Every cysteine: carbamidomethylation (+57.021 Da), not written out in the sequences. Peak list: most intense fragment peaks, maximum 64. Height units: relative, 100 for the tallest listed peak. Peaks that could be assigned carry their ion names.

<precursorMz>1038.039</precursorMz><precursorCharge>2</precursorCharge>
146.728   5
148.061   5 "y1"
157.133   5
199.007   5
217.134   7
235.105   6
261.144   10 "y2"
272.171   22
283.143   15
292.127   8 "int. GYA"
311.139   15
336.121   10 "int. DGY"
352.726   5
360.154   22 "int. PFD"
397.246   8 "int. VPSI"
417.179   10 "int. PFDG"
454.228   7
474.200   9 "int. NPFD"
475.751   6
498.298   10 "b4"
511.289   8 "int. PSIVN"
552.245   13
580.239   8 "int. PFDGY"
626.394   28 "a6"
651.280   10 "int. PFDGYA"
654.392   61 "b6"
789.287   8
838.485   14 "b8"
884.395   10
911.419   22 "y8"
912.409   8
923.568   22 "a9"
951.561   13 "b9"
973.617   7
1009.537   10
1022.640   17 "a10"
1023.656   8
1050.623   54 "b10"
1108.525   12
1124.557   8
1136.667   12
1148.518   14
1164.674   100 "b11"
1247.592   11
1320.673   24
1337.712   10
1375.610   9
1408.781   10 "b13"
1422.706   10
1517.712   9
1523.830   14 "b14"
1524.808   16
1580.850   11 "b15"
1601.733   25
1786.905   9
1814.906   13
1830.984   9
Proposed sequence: LIRDGVPSIVNPFDGYALE (0.99)
Modified residues: none | Elemental formula: C95H147N23O29 | Theoretical neutral mass: 2074.0735 Da | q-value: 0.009 | Order not fixed by the main ion series: L1-D4, G5-V6, P7-S8, P12-F13, Y16-A17

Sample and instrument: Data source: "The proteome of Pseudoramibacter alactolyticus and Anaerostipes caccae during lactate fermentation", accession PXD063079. The study's record names Anaerostipes caccae and Pseudoramibacter alactolyticus. Sample conditions: material: cells; time: mid-exponential phase. Proteins were proteolysed with trypsin. Mass spectrometer: Q Exactive. Fragmentation method: HCD.